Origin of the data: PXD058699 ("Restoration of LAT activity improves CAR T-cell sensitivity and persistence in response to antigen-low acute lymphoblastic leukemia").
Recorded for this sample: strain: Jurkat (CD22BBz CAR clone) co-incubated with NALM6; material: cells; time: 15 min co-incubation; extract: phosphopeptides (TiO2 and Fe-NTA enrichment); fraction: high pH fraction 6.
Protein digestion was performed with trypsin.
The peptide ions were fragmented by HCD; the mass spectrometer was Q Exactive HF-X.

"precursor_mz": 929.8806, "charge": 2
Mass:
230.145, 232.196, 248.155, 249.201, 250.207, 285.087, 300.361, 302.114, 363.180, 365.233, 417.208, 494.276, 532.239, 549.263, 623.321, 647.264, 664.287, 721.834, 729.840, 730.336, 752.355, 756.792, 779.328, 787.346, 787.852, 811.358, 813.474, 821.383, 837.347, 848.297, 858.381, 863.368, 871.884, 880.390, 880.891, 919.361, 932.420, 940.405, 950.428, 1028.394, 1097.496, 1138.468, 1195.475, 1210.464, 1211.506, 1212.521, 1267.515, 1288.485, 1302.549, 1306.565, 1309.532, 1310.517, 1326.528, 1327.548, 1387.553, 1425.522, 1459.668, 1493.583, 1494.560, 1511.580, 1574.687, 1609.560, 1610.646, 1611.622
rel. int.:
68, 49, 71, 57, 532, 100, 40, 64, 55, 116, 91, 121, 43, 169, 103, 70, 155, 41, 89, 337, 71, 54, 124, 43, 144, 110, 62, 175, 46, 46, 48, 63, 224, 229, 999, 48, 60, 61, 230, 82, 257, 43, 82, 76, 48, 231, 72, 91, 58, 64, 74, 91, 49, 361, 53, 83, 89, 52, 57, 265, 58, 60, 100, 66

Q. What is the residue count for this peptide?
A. Peptide length = 14 residues.

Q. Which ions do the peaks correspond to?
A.
232.196,y_2-H2O
248.155,int DK[Label:2H(4)]
250.207,y_2
302.114,b_2
363.180,int DK[Label:2H(4)]D
365.233,y_3
417.208,b_3-NH3
494.276,y_4
532.239,b_4-NH3
549.263,b_4
623.321,y_5
647.264,b_5-NH3
664.287,b_5
730.336,y_12-H3PO4++
752.355,y_6
779.328,y_12++
787.852,y_13-H3PO4++
811.358,b_6
821.383,y_7-H3PO4
880.891,p-H3PO4++
919.361,y_7
940.405,b_7
950.428,y_8-H3PO4
1097.496,y_9-H3PO4
1138.468,b_9-H3PO4
1195.475,y_9
1212.521,y_10-H3PO4
1267.515,b_10-H3PO4
1327.548,y_11-H3PO4
1425.522,y_11
1459.668,y_12-H3PO4
1511.580,b_12-H3PO4
1574.687,y_13-H3PO4
1609.560,b_12
1610.646,b_13-H3PO4

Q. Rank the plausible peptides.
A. WDK[Label:2H(4)]DDFES[Phospho]EEEDVK[Label:2H(4)]
Chance of being right: 0.99

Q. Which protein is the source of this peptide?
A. E3 ubiquitin-protein ligase RBBP6 (RBBP6, Q7Z6E9), residues 1321 to 1334.

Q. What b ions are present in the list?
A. b2, b4, b5, b6, b7 and b12.